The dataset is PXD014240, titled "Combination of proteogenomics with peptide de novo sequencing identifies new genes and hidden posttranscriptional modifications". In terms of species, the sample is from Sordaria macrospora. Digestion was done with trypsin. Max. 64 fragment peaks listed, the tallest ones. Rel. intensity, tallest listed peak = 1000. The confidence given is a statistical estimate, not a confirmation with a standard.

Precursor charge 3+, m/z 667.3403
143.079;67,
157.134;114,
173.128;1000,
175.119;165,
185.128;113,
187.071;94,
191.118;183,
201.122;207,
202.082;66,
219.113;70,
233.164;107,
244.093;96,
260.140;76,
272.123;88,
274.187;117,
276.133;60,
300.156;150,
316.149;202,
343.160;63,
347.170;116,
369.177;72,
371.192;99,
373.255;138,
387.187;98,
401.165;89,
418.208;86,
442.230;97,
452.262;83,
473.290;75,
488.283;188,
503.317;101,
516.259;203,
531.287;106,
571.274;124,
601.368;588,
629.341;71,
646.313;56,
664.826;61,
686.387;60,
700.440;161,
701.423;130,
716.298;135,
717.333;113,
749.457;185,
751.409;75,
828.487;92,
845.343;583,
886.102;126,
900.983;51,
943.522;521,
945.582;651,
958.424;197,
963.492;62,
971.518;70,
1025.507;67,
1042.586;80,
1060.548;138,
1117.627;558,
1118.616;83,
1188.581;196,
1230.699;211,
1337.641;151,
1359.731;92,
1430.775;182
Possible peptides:
  GHYTEGAELVDQVLDVVR (confidence 99%)
Elemental formula: C87H138N24O30 | Theoretical neutral mass: 1999.0011 Da | Precursor mass error: -1.0 ppm | Explained intensity: 31% | Bond coverage: 11 of 17 | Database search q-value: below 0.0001 | Order taken from the database: G1-A7
What each peak is: 175.119 = y1 | 274.187 = y2 | 373.255 = y3 | 488.283 = y4 | 601.368 = y5 | 700.440 = y6 | 828.487 = y7 | 943.522 = y8 | 1042.586 = y9 | 716.298 = b7 | 845.343 = b8 | 958.424 = b9 | 963.492 = y17-NH3++ | 343.160 = int VDQ | 371.192 = int GAEL | 442.230 = int VDQV